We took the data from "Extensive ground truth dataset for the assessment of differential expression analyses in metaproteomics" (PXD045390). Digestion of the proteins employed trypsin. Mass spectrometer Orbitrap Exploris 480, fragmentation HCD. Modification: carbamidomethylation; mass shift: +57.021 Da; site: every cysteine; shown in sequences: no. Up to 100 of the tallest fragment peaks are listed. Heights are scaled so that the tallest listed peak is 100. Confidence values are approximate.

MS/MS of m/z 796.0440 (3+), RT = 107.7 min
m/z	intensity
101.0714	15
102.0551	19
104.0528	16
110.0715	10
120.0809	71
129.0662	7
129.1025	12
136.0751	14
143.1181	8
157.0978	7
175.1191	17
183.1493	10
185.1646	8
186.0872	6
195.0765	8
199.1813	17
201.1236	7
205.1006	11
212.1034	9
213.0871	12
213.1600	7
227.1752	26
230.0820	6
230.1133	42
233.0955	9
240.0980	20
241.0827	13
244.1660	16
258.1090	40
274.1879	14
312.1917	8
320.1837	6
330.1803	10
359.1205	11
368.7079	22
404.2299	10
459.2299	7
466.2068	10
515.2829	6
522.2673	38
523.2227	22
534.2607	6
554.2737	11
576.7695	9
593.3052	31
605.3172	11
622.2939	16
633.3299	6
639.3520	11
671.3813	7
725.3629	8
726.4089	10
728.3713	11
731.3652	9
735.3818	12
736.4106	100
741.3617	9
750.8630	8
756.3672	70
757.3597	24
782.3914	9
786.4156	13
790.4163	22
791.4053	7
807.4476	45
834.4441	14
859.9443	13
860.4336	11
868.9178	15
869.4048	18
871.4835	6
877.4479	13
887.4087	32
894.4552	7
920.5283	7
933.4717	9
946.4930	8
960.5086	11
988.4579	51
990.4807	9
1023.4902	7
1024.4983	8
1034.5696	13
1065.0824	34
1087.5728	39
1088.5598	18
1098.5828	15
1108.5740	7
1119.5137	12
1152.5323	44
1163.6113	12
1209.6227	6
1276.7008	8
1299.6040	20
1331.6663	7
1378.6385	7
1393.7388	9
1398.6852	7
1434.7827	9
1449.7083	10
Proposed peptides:
1) TMALHPTAAEEFVTMYAPSYR - 99%
Modified residues: none; Theoretical neutral mass: 2385.1133 Da; Precursor mass error: -1.3 ppm; Explained intensity: 33%; Bond coverage: 12 of 20; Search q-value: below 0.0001; Protein: Glutathione reductase (gor, Q1MFU0); Precursor neutral mass: 2385.110 Da
Fragment assignments:
mz,ion
102.0551,Imm-E
104.0528,Imm-M
110.0715,Imm-H
120.0809,Imm-F
136.0751,Imm-Y
175.1191,y1
205.1006,a2
233.0955,b2
522.2673,y4
554.2737,b5
576.7695,b11++
593.3052,y5
741.3617,b14-H2O++
756.3672,y6
869.4048,y7-H2O
887.4087,y7
894.4552,b9
988.4579,y8
1023.4902,b10
1024.4983,b10 iso1
1152.5323,b11
1299.6040,b12
1398.6852,b13
Likely also present: QEPLTVFHSALENIAPHVEVR (3+, m/z 796.09): b2 258.1090, y2 274.1879, y6 736.4106, y7 807.4476, y8 920.5283, y9 1034.5696, y10 1163.6113, y11 1276.7008